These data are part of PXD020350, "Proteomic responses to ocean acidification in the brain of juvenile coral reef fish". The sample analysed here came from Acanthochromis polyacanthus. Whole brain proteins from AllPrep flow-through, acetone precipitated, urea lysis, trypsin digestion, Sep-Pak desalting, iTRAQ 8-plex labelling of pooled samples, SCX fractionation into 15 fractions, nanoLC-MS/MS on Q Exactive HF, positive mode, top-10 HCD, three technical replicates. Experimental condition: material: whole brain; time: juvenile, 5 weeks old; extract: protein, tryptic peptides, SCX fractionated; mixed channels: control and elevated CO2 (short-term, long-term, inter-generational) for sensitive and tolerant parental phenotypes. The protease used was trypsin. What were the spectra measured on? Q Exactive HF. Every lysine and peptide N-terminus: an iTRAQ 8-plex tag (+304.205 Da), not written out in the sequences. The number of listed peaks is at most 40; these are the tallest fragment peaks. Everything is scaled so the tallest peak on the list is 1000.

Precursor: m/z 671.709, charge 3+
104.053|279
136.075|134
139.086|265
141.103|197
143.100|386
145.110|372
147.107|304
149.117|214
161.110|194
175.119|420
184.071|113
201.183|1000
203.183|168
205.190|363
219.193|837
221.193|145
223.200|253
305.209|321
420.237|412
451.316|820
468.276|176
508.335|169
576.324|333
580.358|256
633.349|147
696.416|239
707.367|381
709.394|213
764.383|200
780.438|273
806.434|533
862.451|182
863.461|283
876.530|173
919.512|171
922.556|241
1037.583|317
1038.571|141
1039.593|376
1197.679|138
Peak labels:
m/z 451.316: y1
m/z 806.434: b5
m/z 707.367: b4
m/z 576.324: b3
m/z 305.209: intact tag
m/z 104.053: imm M
m/z 780.438: y4
m/z 580.358: y2
m/z 709.394: y3
m/z 919.512: b6
Top candidate: GVDMVLNSLAEEK (99%)
PTMs: only the fixed ones
Elemental formula: C73[13C]14H149N21[15N]2O28S
Matched intensity: 29%
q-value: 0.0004